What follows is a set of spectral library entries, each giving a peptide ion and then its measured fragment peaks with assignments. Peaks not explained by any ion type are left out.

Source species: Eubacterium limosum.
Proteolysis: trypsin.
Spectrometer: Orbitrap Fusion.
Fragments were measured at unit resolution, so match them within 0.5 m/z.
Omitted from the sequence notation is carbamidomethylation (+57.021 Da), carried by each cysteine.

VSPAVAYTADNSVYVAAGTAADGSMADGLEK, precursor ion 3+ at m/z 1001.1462
446.35(0.23) [y4]
525.23(0.13) [b6]
561.37(0.16) [y5]
632.27(0.25) [y6]
763.51(0.26) [y7]
850.44(0.14) [y8]
860.45(0.13) [b9]
868.89(0.14) [b18^2]
907.29(0.36) [y9]
910.48(0.21) [b19-H2O^2]
946.20(1.00) [b20-H2O^2]
990.42(0.42) [b21^2]
1022.54(0.22) [y10]
1048.19(0.18) [b22^2]
1089.39(0.17) [b11]
1093.49(0.51) [y11]
1094.48(0.21) [y11 M+1]
1120.22(0.16) [b24^2]
1164.62(0.26) [y12]
1265.64(0.29) [y13]
1266.46(0.14) [y13 M+1]
1274.83(0.18) [y26^2]
1275.64(0.31) [b13]
1537.80(0.20) [b15]
1608.68(0.19) [b16]
1609.80(0.16) [b16 M+1]
Confidence: near certain, 99%